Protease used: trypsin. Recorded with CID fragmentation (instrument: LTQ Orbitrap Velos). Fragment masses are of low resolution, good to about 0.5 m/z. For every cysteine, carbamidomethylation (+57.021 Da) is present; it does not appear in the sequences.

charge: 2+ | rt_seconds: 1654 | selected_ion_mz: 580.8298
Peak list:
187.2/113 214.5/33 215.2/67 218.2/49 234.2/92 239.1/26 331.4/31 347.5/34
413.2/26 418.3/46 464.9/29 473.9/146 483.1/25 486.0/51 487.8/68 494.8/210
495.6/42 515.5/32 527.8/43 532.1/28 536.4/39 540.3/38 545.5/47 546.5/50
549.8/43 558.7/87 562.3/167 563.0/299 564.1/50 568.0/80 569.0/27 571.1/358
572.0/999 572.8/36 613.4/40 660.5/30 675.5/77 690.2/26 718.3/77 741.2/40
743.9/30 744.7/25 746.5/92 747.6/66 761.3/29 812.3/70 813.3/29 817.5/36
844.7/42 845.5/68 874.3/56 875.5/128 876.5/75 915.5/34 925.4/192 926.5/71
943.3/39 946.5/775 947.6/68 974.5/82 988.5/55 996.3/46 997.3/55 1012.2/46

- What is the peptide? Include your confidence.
  TITTNDALIAK (98%)

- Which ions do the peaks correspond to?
  a2 = 187.2, b2 = 215.2, y2 = 218.2, y3 = 331.4, y9(2+) = 473.9, y5 = 515.5, precursor-H2O(2+) = 572.0, y6-NH3 = 613.4, y8 = 845.5, b9-H2O = 925.4, y9 = 946.5, y9 isotope = 947.6

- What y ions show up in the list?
  y2, y3, y5, y8 and y9.

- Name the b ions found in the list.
  b2.